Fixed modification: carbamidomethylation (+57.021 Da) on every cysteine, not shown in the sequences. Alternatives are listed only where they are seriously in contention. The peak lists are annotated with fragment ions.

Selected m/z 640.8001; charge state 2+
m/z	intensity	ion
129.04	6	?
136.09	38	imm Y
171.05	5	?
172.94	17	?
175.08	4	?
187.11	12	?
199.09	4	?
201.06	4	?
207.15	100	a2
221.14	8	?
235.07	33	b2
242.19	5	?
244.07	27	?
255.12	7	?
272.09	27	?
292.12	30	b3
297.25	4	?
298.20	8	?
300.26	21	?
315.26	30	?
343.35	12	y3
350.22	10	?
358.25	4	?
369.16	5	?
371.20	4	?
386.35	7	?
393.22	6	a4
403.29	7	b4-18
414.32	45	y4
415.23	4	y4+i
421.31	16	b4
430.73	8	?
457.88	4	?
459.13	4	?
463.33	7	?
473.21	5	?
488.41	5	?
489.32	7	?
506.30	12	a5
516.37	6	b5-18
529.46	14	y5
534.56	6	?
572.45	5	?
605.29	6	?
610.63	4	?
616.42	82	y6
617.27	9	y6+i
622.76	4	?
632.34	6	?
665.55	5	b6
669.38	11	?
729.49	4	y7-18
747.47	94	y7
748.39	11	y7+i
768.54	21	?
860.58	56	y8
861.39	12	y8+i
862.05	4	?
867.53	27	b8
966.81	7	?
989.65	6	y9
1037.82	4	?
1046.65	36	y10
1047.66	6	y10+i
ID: AYGELMSDAAPR
Estimated probability: 99%
Not ruled out: none in contention
PTMs: none | Precursor error: -0.8 ppm

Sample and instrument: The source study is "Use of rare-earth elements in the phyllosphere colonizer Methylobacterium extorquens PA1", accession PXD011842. Sample source (organism): Methylorubrum extorquens PA1. Sample details: strain: PA1; material: bacterial cells. The proteins underwent trypsin digestion. Mass spectrometer Orbitrap Fusion, fragmentation HCD. MS2 resolution: low (0.5 m/z tolerance).